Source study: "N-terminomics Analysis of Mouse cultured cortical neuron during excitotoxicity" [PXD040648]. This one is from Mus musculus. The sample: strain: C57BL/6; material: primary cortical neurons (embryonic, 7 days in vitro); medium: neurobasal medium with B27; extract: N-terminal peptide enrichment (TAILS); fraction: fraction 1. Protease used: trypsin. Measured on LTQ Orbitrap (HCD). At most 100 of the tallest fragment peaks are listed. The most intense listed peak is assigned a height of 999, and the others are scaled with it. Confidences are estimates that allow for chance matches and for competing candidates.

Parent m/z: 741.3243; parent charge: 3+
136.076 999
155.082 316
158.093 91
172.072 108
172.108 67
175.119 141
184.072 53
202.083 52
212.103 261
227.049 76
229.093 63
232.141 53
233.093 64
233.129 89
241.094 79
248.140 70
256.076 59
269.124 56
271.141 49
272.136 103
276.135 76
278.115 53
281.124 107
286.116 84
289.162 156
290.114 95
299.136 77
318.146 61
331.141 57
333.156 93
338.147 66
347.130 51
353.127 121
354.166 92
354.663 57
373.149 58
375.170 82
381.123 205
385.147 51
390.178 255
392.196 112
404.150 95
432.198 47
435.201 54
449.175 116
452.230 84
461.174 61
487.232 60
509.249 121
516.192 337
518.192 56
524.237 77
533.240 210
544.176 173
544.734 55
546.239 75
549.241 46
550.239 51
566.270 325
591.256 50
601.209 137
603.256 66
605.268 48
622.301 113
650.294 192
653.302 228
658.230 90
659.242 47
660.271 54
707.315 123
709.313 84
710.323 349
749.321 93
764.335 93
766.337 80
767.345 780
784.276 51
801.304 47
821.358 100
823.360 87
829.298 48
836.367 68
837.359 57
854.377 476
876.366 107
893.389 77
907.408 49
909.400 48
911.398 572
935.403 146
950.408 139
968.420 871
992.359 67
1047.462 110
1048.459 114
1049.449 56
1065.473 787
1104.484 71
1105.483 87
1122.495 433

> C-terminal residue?
It is arginine (R).

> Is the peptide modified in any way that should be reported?
Yes. Modification list: a deuterated dimethyl label on the N-terminus.

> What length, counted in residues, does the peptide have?
Its length is 25 residues.

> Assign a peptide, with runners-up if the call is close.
{"(me2+4)-NMGGPYGGGNYGPGGSGGSGGYGGR": "good, 90%"}

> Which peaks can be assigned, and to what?
136.076 → imm. Y
155.082 → internal GP
158.093 → y1-NH3
172.072 → internal GN
175.119 → y1
184.072 → internal GGS-H2O
202.083 → internal GGS
212.103 → internal GGP
229.093 → internal GGN
232.141 → y2
269.124 → internal GPGG
272.136 → y3-NH3
278.115 → internal NY
286.116 → internal GGGN
289.162 → y3
299.136 → internal PGGS
318.146 → b3-NH3
375.170 → internal GGPY
435.201 → y4-NH3
452.230 → y4
509.249 → y5
524.237 → y13-H2O^2+
533.240 → y13^2+
549.241 → y6-NH3
566.270 → y6
653.302 → y7
710.323 → y8
749.321 → b8-NH3
767.345 → y9
836.367 → y10-H2O
854.377 → y10
893.389 → y11-H2O
911.398 → y11
935.403 → y22-H2O^2+
950.408 → y12-H2O
968.420 → y12
1047.462 → y13-H2O
1048.459 → y13-H2O iso1
1065.473 → y13
1104.484 → y14-H2O
1105.483 → y14-H2O iso1
1122.495 → y14

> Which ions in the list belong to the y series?
y1, y2, y3, y4, y5, y6, y7, y8, y9, y10, y11, y12, y13 and y14.

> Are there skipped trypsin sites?
Zero missed sites.